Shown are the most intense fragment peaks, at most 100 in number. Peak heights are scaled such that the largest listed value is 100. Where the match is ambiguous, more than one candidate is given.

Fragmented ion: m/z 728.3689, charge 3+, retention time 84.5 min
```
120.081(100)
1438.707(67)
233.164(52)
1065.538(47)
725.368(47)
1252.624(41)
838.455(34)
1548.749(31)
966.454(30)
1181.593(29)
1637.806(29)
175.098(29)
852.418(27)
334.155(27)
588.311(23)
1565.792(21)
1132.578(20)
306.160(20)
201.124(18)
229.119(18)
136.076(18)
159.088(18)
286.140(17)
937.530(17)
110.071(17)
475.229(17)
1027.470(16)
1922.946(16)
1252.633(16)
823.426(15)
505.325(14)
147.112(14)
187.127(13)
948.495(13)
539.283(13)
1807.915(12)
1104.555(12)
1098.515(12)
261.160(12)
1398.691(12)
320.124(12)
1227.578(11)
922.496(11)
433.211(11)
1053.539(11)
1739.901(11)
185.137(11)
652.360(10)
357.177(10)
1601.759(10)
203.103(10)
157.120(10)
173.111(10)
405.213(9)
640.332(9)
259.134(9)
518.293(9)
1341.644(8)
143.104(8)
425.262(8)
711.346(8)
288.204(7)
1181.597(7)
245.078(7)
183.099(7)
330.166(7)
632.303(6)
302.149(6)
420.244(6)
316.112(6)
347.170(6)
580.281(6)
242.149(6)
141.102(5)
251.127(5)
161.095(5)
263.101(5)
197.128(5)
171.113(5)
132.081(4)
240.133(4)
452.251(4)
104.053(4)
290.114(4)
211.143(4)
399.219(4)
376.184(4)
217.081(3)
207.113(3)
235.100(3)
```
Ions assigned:
| m/z | ion |
|---|---|
| 347.170 | y3 |
| 475.229 | y4 |
| 588.311 | y5 |
| 725.368 | y6 |
| 838.455 | y7 |
| 937.530 | y8 |
| 1181.593 | y10 |
| 1252.624 | y11 |
| 1438.707 | y12 |
| 1637.806 | y14 |
| 1807.915 | y16 |
| 1922.946 | y17 |
| 261.160 | b2 |
| 376.184 | b3 |
| 433.211 | b4 |
| 286.140 | y5-NH3++ |
| 711.346 | y12-NH3++ |
| 1548.749 | y13-H2O |
| 233.164 | a2 |
| 405.213 | a4 |
| 171.113 | internal GL |
| 201.124 | internal EV-CO |
| 217.081 | internal DE-CO |
| 229.119 | internal EV |
| 242.149 | internal LQ |
| 245.078 | internal DE |
| 263.101 | internal FD |
| 316.112 | internal ADE |
| 320.124 | internal FDG |
| 357.177 | internal LQD |
| 110.071 | immonium H |
| 120.081 | immonium F |
Ranking:
* IFDGLAQWADEVIHLQDGR (confidence 99%)
Molecular formula: C98H147N27O30
Precursor error: +1.9 ppm
Share of listed intensity explained: 51%
Cleavages seen: 13 of 18
Precursor neutral mass: 2182.085 Da

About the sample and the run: Digestion enzyme: trypsin.